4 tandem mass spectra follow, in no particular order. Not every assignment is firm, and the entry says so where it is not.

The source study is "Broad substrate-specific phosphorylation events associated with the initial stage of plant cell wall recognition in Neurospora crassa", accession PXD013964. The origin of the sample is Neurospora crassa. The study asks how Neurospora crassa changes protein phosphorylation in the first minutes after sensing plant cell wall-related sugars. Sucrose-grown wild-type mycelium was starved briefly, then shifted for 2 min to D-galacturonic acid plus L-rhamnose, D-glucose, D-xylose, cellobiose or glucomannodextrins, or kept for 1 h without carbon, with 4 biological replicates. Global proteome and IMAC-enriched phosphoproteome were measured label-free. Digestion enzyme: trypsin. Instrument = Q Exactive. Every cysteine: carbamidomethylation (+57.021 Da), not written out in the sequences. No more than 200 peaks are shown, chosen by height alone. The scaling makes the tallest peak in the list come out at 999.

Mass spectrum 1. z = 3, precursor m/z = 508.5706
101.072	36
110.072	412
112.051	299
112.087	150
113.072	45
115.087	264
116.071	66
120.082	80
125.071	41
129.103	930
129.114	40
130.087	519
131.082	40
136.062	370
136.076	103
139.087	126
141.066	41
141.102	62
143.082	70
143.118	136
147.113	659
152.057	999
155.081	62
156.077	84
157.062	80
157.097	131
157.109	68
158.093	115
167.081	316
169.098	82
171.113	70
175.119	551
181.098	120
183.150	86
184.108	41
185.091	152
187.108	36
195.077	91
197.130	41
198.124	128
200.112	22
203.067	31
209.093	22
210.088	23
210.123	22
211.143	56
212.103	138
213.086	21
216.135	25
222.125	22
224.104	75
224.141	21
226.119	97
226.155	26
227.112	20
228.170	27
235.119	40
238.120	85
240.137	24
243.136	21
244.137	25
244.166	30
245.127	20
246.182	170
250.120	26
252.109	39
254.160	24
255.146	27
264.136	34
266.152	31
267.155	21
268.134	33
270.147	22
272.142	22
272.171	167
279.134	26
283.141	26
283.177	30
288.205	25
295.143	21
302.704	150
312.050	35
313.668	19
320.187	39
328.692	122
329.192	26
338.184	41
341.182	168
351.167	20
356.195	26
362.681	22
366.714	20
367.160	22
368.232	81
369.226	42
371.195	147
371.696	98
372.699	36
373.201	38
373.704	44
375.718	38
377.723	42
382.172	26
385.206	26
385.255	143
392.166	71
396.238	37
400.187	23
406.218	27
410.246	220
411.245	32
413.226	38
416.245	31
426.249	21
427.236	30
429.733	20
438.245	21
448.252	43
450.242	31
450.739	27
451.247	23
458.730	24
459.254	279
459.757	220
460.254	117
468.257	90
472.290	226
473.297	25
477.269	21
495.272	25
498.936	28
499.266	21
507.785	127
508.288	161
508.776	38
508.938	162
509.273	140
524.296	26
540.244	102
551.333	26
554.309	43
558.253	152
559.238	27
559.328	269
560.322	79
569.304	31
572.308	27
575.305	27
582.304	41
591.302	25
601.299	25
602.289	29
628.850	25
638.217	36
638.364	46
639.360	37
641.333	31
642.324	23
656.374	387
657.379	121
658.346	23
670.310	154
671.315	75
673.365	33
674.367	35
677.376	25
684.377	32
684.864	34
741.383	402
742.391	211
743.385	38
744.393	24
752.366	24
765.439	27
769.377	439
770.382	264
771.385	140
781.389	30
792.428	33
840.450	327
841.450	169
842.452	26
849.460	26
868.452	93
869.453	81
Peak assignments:
  175.119 y1+
  288.205 y2+
  385.255 y3+
  472.290 y4+
  559.328 y5+
  656.374 y6+
  328.692 y6++
  203.067 b2+
  157.109 y1-H2O+
  158.093 y1-NH3+
  368.232 y3-NH3+
  638.364 y6-H2O+
  849.460 y8-H2O+
  400.187 b4-H2O+
  558.253 b6-H3PO4+
  638.217 b6-H2O+
  112.087 imm. R-NH3
  129.114 imm. R
  329.192 y6++ 13C
  473.297 y4+ 13C
  657.379 y6+ 13C
Proposed sequence: SDSKS[+79.9663]APNPSSPIR at M+1
Match probability: 0.70
Lower-ranked matches: SDS[+79.9663]KSAPNPSSPIR at M+1 - 0.20
Too few site-determining ions to place the modification firmly.

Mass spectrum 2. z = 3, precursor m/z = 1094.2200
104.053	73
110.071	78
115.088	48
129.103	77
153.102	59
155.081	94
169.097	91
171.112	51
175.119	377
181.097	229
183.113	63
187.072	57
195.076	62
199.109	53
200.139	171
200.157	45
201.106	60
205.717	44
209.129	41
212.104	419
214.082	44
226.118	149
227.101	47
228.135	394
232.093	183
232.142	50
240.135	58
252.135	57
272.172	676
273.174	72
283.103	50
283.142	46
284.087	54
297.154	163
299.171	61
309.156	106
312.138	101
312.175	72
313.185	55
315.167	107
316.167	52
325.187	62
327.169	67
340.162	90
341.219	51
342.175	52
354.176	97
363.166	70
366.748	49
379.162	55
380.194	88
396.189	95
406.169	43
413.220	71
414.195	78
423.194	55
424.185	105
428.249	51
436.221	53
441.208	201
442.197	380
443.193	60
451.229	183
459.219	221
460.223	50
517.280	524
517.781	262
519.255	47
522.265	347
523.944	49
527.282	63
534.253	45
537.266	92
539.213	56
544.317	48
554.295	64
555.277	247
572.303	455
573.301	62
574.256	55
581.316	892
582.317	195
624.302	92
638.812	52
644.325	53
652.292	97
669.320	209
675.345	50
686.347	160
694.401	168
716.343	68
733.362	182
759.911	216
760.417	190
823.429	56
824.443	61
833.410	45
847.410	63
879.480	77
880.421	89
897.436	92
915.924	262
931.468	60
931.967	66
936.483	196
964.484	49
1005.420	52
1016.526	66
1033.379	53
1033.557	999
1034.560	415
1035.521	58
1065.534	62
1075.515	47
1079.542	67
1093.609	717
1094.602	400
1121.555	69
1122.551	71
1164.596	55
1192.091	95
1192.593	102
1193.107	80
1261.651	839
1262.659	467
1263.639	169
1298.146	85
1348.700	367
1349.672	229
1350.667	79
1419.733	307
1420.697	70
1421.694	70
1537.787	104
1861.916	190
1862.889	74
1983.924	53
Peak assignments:
  175.119 y1+
  312.175 y2+
  413.220 y3+
  581.316 y5+
  694.401 y6+
  879.480 y8+
  936.483 y9+
  1033.557 y10+
  517.280 y10++
  1164.596 y11+
  1261.651 y12+
  1348.700 y13+
  1419.733 y14+
  1861.916 y18+
  931.468 y18++
  1079.542 y22++
  1192.091 y25++
  232.093 b3+
  459.219 b5+
  572.303 b6+
  686.347 b7+
  897.436 b9+
  1065.534 b11+
  1122.551 b12+
  1016.526 y10-NH3+
  823.429 y16-H2O++
  214.082 b3-H2O+
  327.169 b4-H2O+
  441.208 b5-H2O+
  442.197 b5-NH3+
  554.295 b6-H2O+
  555.277 b6-NH3+
  669.320 b7-NH3+
  880.421 b9-NH3+
  155.081 int(GP)
  169.097 int(PA)
  171.112 int(PT-CO)
  181.097 int(PT-H2O)
  199.109 int(PT)
  200.139 int(LN-CO)
  212.104 int(NP)
  226.118 int(PAG)
  228.135 int(LN)
  240.135 int(AAP)
  283.142 int(NPA)
  297.154 int(PGAA)
  299.171 int(GQL)
  309.156 int(PNP)
  315.167 int(SLN)
  316.167 int(MIA)
  325.187 int(INP)
  340.162 int(NPAG)
  341.219 int(LNI)
  342.175 int(NIN)
  380.194 int(PNPA)
  428.249 int(SLNI)
  451.229 int(PAGPGA)
  104.053 imm. M
  110.071 imm. H
  460.223 b5+ 13C
  517.781 y10++ 13C
  573.301 b6+ 13C
  582.317 y5+ 13C
  931.967 y18++ 13C
  1034.560 y10+ 13C
  1192.593 y25++ 13C
  1262.659 y12+ 13C
Proposed sequence: SGSLNINPNPAGPGAAPTMIASPMPGGQLPATHR at M+1
Match probability: 0.99

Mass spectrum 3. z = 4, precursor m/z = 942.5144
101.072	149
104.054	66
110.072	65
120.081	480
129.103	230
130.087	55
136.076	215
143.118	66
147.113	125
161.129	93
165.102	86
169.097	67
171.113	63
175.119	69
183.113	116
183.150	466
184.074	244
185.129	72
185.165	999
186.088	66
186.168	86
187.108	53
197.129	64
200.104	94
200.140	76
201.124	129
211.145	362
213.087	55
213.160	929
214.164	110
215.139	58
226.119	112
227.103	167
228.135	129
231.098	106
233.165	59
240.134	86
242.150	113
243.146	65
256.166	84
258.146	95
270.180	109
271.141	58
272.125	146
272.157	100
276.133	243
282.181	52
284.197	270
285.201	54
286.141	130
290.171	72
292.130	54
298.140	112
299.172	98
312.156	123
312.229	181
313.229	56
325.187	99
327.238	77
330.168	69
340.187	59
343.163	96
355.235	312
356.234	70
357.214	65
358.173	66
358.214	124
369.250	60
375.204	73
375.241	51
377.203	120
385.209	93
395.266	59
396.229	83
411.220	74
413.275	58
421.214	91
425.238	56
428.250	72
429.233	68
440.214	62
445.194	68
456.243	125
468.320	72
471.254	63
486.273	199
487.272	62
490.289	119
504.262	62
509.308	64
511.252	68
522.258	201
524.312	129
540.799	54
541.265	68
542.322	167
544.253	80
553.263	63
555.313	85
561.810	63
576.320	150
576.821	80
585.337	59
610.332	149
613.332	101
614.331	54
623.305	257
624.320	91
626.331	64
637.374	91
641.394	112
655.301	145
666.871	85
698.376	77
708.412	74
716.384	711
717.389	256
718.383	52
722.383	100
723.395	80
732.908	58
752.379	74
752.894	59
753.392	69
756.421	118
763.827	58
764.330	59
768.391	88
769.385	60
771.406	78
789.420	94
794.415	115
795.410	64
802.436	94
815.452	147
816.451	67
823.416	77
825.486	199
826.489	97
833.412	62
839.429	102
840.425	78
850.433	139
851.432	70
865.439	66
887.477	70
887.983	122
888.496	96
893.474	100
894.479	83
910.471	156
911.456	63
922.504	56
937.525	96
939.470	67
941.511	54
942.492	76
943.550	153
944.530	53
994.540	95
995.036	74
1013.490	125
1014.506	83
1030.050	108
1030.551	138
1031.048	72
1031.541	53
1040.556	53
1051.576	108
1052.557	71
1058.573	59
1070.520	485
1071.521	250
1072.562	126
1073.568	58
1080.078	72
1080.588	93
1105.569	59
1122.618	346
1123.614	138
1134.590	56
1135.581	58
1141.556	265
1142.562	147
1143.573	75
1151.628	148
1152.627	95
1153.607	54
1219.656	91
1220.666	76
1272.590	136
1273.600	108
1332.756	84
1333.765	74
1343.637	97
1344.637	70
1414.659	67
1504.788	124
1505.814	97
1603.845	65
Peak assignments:
  147.113 y1+
  377.203 y3+
  490.289 y4+
  716.384 y6+
  815.452 y7+
  1504.788 y13+
  752.894 y13++
  1603.845 y14+
  802.436 y14++
  887.477 y16++
  994.540 y18++
  1030.050 y19++
  213.160 b2+
  284.197 b3+
  355.235 b4+
  468.320 b5+
  825.486 b8+
  1051.576 b10+
  1122.618 b11+
  561.810 b11++
  1219.656 b12+
  610.332 b12++
  1332.756 b13+
  666.871 b13++
  129.103 y1-H2O+
  130.087 y1-NH3+
  258.146 y2-H2O+
  698.376 y6-H2O+
  185.165 a2+
  327.238 a4+
  937.525 precursor-H2O++++
  256.166 int(IAA)
  270.180 int(VGL)
  272.125 int(DVG)
  282.181 int(API)
  286.141 int(VAD)
  298.140 int(PEA)
  299.172 int(AIN)
  340.187 int(PEL)
  343.163 int(ADVG)
  357.214 int(EKV)
  358.173 int(NKD)
  358.214 int(PIF)
  369.250 int(IAAI)
  375.204 int(FQV)
  385.209 int(VADV)
  471.254 int(INKD)
  486.273 int(PIFQ)
  585.337 int(PIFQV)
  101.072 imm. Q
  120.081 imm. F
  186.168 a2+ 13C
  214.164 b2+ 13C
  285.201 b3+ 13C
  487.272 int(PIFQ) 13C
  717.389 y6+ 13C
  753.392 y13++ 13C
  816.451 y7+ 13C
  826.489 b8+ 13C
  887.983 y16++ 13C
  995.036 y18++ 13C
  1030.551 y19++ 13C
  1031.048 y19++ 13C2
  1031.541 y19++ 13C3
  1123.614 b11+ 13C
  1220.666 b12+ 13C
  1333.765 b13+ 13C
Proposed sequence: VIAAINKDPEAPIFQVADVGLVGDLFEKVPELTEK at M+2
Match probability: 0.90
Lower-ranked matches: VIAAINKDPEAPIFQ[+0.9840]VADVGLVGDLFEKVPELTEK at M+1 - 0.05
The 1 Da shift has two readings: isotope or deamidation.

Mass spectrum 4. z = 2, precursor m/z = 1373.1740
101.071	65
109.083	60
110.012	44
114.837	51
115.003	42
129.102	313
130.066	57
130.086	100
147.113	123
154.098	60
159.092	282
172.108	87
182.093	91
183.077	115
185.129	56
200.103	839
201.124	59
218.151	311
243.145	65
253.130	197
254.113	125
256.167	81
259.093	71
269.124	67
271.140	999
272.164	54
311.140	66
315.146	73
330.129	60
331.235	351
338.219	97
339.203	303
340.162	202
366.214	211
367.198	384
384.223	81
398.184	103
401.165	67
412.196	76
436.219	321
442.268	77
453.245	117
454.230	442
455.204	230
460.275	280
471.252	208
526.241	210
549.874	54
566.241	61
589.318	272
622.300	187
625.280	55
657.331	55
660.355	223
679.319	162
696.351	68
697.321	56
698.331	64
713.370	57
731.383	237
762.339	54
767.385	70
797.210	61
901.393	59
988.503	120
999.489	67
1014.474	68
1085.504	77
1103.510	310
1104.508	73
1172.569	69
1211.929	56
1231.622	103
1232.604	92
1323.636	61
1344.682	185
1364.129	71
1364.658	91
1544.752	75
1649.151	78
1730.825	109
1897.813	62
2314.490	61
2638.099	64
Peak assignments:
  147.113 y1+
  218.151 y2+
  331.235 y3+
  460.275 y4+
  589.318 y5+
  660.355 y6+
  731.383 y7+
  988.503 y9+
  1103.510 y10+
  1231.622 y11+
  1344.682 y12+
  1544.752 y14+
  200.103 b2+
  271.140 b3+
  384.223 b4+
  471.252 b5+
  657.331 b6+
  129.102 y1-H2O+
  130.086 y1-NH3+
  201.124 y2-NH3+
  442.268 y4-H2O+
  713.370 y7-H2O+
  1085.504 y10-H2O+
  1172.569 y22-NH3++
  182.093 b2-H2O+
  183.077 b2-NH3+
  253.130 b3-H2O+
  254.113 b3-NH3+
  366.214 b4-H2O+
  367.198 b4-NH3+
  453.245 b5-H2O+
  454.230 b5-NH3+
  696.351 b7-H2O+
  697.321 b7-NH3+
  767.385 b8-H2O+
  101.071 a1+
  172.108 a2+
  243.145 a3+
  185.129 int(AL)
  256.167 int(AAL)
  259.093 int(EE)
  315.146 int(WGA)
  330.129 int(AEE)
  401.165 int(AAEE)
  159.092 imm. W
  1104.508 y10+ 13C
Proposed sequence: QAALSWGATEGQAELKDEQAAEEIAK at M+1
Match probability: 0.85
Lower-ranked matches: QAALSWGATEGQ[+0.9840]AELKDEQAAEEIAK - 0.10
The 1 Da shift has two readings: isotope or deamidation.